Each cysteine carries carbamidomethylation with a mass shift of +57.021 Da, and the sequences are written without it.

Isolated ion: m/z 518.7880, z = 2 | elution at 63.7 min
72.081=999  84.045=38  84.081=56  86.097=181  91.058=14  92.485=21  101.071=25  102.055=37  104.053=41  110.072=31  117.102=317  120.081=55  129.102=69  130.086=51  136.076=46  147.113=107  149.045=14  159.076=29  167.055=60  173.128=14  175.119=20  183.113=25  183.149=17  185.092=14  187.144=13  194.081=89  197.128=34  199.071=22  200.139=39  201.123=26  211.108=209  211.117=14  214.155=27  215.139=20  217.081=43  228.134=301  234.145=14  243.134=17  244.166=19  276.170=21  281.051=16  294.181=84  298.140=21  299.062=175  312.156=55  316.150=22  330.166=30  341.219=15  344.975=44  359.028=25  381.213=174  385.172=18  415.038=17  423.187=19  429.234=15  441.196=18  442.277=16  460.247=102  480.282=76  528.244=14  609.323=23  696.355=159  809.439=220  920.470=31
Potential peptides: {"VQLSEVSFK": "99%"}
Modified residues: none
Molecular formula: C47H77N11O15
Precursor mass error: +1.3 ppm
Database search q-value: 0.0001
Protein's organism: Dicentrarchus labrax
Residues the ladder does not order: V1-Q2
Identified fragments: 147.113 (y1); 294.181 (y2); 381.213 (y3); 480.282 (y4); 609.323 (y5); 696.355 (y6); 809.439 (y7); 228.134 (b2); 341.219 (b3); 129.102 (y1-H2O); 130.086 (y1-NH3); 276.170 (y2-H2O); 920.470 (y8-NH3); 460.247 (y8-H2O++); 211.108 (b2-NH3); 200.139 (a2); 173.128 (internal LS-CO); 183.113 (internal LS-H2O); 199.071 (internal SE-H2O); 201.123 (internal LS); 217.081 (internal SE); 298.140 (internal SEV-H2O); 312.156 (internal LSE-H2O); 316.150 (internal SEV); 330.166 (internal LSE); 429.234 (internal LSEV); 72.081 (imm V); 84.045 (imm E-H2O); 84.081 (imm K-NH3); 86.097 (imm L/I); 101.071 (imm Q); 102.055 (imm E); 120.081 (imm F)

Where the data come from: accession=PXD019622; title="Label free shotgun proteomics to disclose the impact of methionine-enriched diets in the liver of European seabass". Origin (species): Dicentrarchus labrax. Conditions of this sample: material: liver; time: 85 days of feeding. Enzymatic digestion was performed using trypsin. Analysis was carried out on Q Exactive.